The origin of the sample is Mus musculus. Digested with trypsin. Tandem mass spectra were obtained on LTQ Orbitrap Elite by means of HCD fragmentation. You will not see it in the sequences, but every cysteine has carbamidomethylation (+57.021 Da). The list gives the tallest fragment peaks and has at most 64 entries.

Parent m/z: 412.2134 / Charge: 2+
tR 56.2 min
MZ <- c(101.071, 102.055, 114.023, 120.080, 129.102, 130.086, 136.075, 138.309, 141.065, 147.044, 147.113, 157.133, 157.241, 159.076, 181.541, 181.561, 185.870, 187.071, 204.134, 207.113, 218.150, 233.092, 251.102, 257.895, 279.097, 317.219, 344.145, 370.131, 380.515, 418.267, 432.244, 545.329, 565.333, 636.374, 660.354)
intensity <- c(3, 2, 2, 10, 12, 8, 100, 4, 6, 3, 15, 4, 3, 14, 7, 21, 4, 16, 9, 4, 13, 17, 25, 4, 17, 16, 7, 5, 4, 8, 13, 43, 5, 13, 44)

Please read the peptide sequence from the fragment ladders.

Precursor neutral mass is 822.412 Da (m/z 412.2134, charge state 2+).

Start at 19.018 (water plus a proton) and follow the y series from the C-terminus:
y1 147.113: +128.095 = K
y2 218.150: +71.037 = A
y3 317.219: +99.069 = V
y4 432.244: +115.025 = D
y5 545.329: +113.085 = L/I
y6 660.354: +115.025 = D
Taking the last y ion from MH+ leaves 163.07 = Y

Matched to YDIDVAK, 822.412 Da calc. These steps cannot tell L from I.

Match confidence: 0.99
Fragment assignments:
- y(1), 147.113
- y(2), 218.150
- y(3), 317.219
- y(4), 432.244
- y(5), 545.329
- y(6), 660.354
- b(2), 279.097
- y(1)-H2O, 129.102
- y(1)-NH3, 130.086
- a(2), 251.102
- internal-DID, 344.145
- imm(Y), 136.075